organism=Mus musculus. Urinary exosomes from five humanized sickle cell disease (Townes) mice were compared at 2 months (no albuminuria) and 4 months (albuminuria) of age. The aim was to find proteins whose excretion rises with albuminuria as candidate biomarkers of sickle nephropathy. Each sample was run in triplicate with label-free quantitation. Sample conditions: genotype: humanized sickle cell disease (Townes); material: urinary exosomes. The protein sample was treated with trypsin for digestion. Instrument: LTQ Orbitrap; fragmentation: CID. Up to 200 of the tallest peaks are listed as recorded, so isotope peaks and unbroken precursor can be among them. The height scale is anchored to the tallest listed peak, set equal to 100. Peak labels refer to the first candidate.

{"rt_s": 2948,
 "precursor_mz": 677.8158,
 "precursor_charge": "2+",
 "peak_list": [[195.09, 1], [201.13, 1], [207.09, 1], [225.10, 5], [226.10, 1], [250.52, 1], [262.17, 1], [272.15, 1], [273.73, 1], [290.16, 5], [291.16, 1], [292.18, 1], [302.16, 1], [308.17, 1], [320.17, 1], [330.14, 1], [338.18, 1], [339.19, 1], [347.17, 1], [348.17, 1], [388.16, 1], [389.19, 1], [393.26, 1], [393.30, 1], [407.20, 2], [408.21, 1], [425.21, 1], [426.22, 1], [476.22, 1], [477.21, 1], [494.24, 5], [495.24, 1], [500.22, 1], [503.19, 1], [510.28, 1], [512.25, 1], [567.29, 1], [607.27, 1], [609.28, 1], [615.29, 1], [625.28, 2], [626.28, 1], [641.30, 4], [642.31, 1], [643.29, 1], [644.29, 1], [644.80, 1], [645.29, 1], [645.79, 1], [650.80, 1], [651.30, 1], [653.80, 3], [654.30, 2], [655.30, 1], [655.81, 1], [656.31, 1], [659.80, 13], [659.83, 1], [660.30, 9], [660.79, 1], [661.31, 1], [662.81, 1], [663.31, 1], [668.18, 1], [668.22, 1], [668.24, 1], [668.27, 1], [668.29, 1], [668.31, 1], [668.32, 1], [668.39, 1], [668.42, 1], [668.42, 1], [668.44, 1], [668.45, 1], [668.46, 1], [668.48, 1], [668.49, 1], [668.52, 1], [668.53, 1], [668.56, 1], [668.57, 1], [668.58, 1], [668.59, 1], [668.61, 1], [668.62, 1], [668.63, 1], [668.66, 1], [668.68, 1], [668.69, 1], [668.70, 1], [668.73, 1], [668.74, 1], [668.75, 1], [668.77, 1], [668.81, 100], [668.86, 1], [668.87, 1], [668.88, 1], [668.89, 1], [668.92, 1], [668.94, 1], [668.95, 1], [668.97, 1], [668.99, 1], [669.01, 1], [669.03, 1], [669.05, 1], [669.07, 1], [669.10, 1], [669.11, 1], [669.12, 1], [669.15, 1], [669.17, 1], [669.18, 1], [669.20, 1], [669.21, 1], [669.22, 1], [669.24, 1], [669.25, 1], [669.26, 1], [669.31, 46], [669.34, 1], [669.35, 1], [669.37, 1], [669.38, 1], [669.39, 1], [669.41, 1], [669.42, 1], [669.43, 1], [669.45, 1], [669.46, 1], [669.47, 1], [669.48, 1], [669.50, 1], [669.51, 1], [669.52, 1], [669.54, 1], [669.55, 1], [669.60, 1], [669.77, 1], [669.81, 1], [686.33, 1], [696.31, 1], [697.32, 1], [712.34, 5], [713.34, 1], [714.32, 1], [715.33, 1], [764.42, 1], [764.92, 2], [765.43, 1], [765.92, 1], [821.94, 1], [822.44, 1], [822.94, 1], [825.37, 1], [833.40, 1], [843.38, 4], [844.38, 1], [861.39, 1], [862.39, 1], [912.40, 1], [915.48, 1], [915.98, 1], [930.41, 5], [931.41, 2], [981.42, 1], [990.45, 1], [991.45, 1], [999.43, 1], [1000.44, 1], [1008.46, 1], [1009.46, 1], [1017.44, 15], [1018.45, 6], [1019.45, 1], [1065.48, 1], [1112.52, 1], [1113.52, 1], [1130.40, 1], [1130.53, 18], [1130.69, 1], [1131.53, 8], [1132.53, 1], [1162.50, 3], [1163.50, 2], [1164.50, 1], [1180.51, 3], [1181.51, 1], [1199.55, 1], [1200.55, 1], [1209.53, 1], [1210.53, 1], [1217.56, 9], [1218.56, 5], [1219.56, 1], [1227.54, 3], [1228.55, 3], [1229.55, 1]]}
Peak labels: 347.17 = y3+ | 494.24 = y4+ | 641.30 = y5+ | 712.34 = y6+ | 843.38 = y7+ | 930.41 = y8+ | 1017.44 = y9+ | 1130.53 = y10+ | 1217.56 = y11+ | 609.28 = y11++ | 225.10 = b2+ | 338.18 = b3+ | 425.21 = b4+ | 512.25 = b5+ | 643.29 = b6+ | 714.32 = b7+ | 861.39 = b8+ | 1008.46 = b9+ | 1065.48 = b10+ | 1180.51 = b11+ | 330.14 = y3-NH3+ | 476.22 = y4-H2O+ | 477.21 = y4-NH3+ | 825.37 = y7-H2O+ | 912.40 = y8-H2O+ | 999.43 = y9-H2O+ | 500.22 = y9-H2O++ | 1112.52 = y10-H2O+ | 1199.55 = y11-H2O+ | 207.09 = b2-H2O+ | 320.17 = b3-H2O+ | 407.20 = b4-H2O+ | 625.28 = b6-H2O+ | 696.31 = b7-H2O+ | 990.45 = b9-H2O+ | 1162.50 = b11-H2O+ | 615.29 = a6+ | 686.33 = a7+ | 833.40 = a8+ | 668.81 = precursor-H2O++ | 226.10 = b2+ 13C | 339.19 = b3+ 13C | 348.17 = y3+ 13C | 408.21 = b4-H2O+ 13C | 426.22 = b4+ 13C | 495.24 = y4+ 13C | 626.28 = b6-H2O+ 13C | 642.31 = y5+ 13C | 644.29 = b6+ 13C | 697.32 = b7-H2O+ 13C | 713.34 = y6+ 13C | 715.33 = b7+ 13C | 844.38 = y7+ 13C | 862.39 = b8+ 13C | 931.41 = y8+ 13C | 991.45 = b9-H2O+ 13C | 1000.44 = y9-H2O+ 13C | 1009.46 = b9+ 13C | 1018.45 = y9+ 13C | 1019.45 = y9+ 13C2 | 1113.52 = y10-H2O+ 13C | 1131.53 = y10+ 13C | 1132.53 = y10+ 13C2 | 1163.50 = b11-H2O+ 13C | 1164.50 = b11-H2O+ 13C2 | 1181.51 = b11+ 13C | 1200.55 = y11-H2O+ 13C | 1218.56 = y11+ 13C | 1219.56 = y11+ 13C2
Possible peptides:
1. HSLSSMAFFGDR 99%
Mods: none; Mass error: +2.6 ppm; Intensity explained: 66%; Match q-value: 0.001; Protein match: Pro-epidermal growth factor (Egf, P01132); Taxon: Mus musculus; Observed mass: 1353.617 Da; Order taken from the database: none